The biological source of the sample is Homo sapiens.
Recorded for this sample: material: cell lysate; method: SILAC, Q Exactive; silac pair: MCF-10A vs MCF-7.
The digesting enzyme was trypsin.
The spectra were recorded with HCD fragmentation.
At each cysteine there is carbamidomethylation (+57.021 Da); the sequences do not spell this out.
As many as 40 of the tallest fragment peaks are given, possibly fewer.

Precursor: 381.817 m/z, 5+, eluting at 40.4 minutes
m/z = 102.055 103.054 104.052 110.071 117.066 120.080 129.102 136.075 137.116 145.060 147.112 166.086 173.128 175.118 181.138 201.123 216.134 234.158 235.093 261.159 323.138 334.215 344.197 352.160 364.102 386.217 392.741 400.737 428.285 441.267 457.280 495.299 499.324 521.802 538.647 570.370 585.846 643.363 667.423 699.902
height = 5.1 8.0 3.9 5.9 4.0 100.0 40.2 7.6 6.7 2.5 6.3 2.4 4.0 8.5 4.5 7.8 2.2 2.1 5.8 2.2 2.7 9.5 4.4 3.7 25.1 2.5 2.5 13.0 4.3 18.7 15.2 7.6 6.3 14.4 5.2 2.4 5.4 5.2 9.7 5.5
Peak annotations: y1 +R 175.118; y5^2 344.197; y6^2 +I 400.737; y7^2 +L 457.280; y8^2 +E 521.802; y9^2 +K 585.846; y10^2 +D 643.363; y11^2 +I 699.902; y13^3 +SK 538.647; int GS-CO 117.066; int GS 145.060; int SK 216.134; E immonium 102.055; F immonium 120.080
Peptide: FGSSKIDKELINRIER
Certainty: 0.99
Mods: none; Share of listed intensity explained: 48%; Bond coverage: 9 of 15; From protein: Tryptophan--tRNA ligase, cytoplasmic (WARS1, P23381); Residues: 107-122; Protein's organism: Homo sapiens; Measured neutral mass: 1904.049 Da